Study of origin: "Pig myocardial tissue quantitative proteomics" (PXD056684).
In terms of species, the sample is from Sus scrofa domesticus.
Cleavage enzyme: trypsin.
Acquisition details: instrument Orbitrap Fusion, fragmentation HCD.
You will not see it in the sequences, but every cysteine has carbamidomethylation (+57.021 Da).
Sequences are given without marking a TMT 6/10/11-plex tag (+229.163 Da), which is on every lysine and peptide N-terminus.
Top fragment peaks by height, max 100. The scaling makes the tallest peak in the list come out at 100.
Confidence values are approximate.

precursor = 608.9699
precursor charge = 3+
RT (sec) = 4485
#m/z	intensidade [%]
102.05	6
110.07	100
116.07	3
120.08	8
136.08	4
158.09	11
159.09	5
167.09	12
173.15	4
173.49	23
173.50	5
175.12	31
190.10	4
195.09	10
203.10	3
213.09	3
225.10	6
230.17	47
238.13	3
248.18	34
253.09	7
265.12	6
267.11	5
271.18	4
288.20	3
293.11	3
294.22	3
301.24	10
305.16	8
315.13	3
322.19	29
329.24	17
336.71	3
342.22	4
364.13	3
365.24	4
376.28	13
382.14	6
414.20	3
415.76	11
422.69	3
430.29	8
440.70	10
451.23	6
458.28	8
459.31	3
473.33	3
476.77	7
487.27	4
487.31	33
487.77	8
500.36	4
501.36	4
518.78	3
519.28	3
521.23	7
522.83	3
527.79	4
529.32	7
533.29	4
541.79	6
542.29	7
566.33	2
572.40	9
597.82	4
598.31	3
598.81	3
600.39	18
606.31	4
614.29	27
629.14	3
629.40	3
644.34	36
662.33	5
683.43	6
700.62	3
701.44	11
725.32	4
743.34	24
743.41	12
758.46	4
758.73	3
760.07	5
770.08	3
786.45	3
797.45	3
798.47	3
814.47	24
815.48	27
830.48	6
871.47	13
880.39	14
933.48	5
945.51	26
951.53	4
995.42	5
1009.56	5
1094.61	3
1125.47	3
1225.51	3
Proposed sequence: VTGLTEDHEYEFR
Assignment confidence: 0.99
Other candidates: none
Mods: only the fixed ones | Calculated mass: 1823.8893 Da | Mass error: -0.8 ppm | Explained intensity: 56% | Bond coverage: 12 of 12 | Observed mass: 1823.888 Da
Matched peaks:
102.05	immonium E
110.07	immonium H
120.08	immonium F
136.08	immonium Y
158.09	y1-NH3
175.12	y1
225.10	internal-DH-CO
230.17	intact tag
253.09	internal-DH
265.12	internal-EY-CO
267.11	internal-HE
293.11	internal-EY
301.24	a1
305.16	y2-NH3
322.19	y2
329.24	b1
364.13	internal-EDH-H2O
382.14	internal-EDH
430.29	b2
440.70	y6++
451.23	y3
459.31	a3
487.31	b3
541.79	b8++
542.29	b8++ M+1
572.40	a4
600.39	b4
606.31	b9++
614.29	y4
683.43	b5-H2O
701.44	b5
725.32	y5-H2O
743.34	y5
830.48	b6
880.39	y6
945.51	b7
995.42	y7
1225.51	y9
Looks chimeric with: VEADVAGHGQEVLIR, 3+, precursor 608.00. Ions: y2 288.20, b2 458.28, y4 500.36, b3 529.32, y5 629.40, b4 644.34, b5 743.41, y7 814.47, b7 871.47, y8 951.53